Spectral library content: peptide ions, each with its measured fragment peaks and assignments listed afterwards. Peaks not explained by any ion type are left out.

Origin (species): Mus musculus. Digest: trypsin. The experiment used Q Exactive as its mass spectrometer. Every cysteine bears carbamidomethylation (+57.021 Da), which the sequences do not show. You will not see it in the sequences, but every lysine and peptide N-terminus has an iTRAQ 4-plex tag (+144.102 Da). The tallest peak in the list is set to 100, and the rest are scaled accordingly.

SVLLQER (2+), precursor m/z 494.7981
101.071 9 Imm-Q
112.087 9 Imm-R-NH3
145.109 67 intact tag
158.092 25 y1-NH3+
175.119 100 y1+
204.145 14 a1+
232.141 39 b1+
287.135 9 y2-NH3+
303.215 11 a2+
304.162 8 y2+
331.210 35 b2+
415.193 13 y3-NH3+
416.299 13 a3+
432.220 11 y3+
444.294 55 b3+
485.795 13 precursor-H2O++
528.277 9 y4-NH3+
545.304 38 y4+
557.377 18 b4+
658.389 49 y5+
757.456 53 y6+
Confidence: almost certain

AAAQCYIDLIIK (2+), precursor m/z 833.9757
133.043 12 Imm-C(cam)
136.076 26 Imm-Y
145.108 38 intact tag
188.151 11 a1+
216.146 38 b1+
259.188 7 a2+
287.183 18 b2+
291.215 100 y1+
330.226 12 a3+
358.221 30 b3+
404.299 53 y2+
486.279 24 b4+
517.383 21 y3+
552.213 9 CYID internal
630.466 15 y4+
646.311 16 b5+
745.495 16 y5+
809.374 13 b6+
1037.484 22 b8+
Confidence: almost certain

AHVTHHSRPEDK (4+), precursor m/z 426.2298
110.071 100 Imm-H
112.086 4 Imm-R-NH3
145.108 8 intact tag
216.146 7 b1+
291.215 31 y1+
325.209 8 a2+
342.129 4 PED internal
353.205 24 b2+
406.240 8 y2+
424.277 4 a3+
438.240 11 y6++
452.270 4 b3+
506.769 13 y7++
535.310 6 b4-H2O+
632.336 19 y4+
Confidence: almost certain

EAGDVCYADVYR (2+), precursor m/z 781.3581
133.043 8 Imm-C(cam)
136.076 35 Imm-Y
145.108 46 intact tag
158.092 16 y1-NH3+
175.119 76 y1+
246.156 40 a1+
260.106 12 VC internal
274.152 59 b1+
296.106 10 CY-CO internal
321.155 22 y2-NH3+
324.101 10 CY internal
338.182 14 y2+
345.188 13 b2+
350.134 11 YAD internal
395.138 9 CYA internal
402.211 20 b3+
419.239 6 y3-H2O+
437.250 94 y3+
510.165 23 CYAD internal
517.237 100 b4+
535.250 7 y4-NH3+
552.276 9 y4+
616.306 23 b5+
623.313 11 y5+
748.343 6 a6+
776.336 19 b6+
786.379 14 y6+
946.407 23 y7+
1045.477 60 y8+
1125.462 17 b9+
1160.499 9 y9+
1217.523 19 y10+
1288.563 36 y11+
Confidence: almost certain